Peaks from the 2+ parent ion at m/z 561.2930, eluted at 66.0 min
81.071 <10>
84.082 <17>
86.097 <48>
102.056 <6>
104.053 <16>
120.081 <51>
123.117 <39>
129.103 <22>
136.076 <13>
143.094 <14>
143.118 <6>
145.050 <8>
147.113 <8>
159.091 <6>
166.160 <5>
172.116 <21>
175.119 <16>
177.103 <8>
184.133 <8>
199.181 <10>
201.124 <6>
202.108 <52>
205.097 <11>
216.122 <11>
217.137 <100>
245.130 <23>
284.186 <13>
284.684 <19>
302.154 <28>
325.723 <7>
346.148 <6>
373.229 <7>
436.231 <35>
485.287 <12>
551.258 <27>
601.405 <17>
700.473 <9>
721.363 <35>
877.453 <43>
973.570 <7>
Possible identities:
1. MIGVGIN[Deamidated]GFGR [0.99]
Calculated mass: 1120.5699 Da
Share of listed intensity explained: 55%
Bonds covered: 6 of 10
Residues the ladder does not order: M1-I2, G5-I6, G8-G10
Marked peaks: y1 = 175.119 | y4 = 436.231 | y5 = 551.258 | y7 = 721.363 | y9 = 877.453 | b2 = 245.130 | b3 = 302.154 | a2 = 217.137 | GF-CO internal = 177.103 | GF internal = 205.097 | imm(L/I) = 86.097 | imm(M) = 104.053 | imm(F) = 120.081

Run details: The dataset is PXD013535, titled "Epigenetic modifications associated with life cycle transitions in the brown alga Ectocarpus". Organism: Ectocarpus siliculosus. Peptides were generated by digestion with trypsin. The instrument in this experiment was Q Exactive HF-X; ions were fragmented by HCD.